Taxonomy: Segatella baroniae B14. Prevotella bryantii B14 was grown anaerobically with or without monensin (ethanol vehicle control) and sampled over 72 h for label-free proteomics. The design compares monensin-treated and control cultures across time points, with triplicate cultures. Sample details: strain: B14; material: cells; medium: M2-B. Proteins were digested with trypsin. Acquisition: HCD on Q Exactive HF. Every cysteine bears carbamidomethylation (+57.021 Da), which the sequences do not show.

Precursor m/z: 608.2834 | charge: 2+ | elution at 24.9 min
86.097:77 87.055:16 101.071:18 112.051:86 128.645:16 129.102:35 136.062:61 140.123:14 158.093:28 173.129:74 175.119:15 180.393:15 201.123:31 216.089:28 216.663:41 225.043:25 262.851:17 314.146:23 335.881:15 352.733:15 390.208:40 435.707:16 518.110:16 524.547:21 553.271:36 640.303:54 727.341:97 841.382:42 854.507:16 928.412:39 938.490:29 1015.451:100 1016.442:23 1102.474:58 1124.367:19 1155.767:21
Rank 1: LSSSNSSYSQR (99%)
Elemental formula: C48H78N16O21; Precursor mass error: -0.4 ppm; Share of listed intensity explained: 57%; Backbone bonds with an ion: 9 of 10; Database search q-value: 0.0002; Protein: Putative lipoprotein (PBR_1499, D8DTR5); Residues: 113-123; Protein's organism: Segatella baroniae; Observed mass: 1214.552 Da
Ion assignments: y1 at 175.119, y3 at 390.208, y4 at 553.271, y5 at 640.303, y6 at 727.341, y7 at 841.382, y8 at 928.412, y9 at 1015.451, y10 at 1102.474, b2 at 201.123, y1-NH3 at 158.093, a2 at 173.129, imm L/I at 86.097, imm N at 87.055, imm Q at 101.071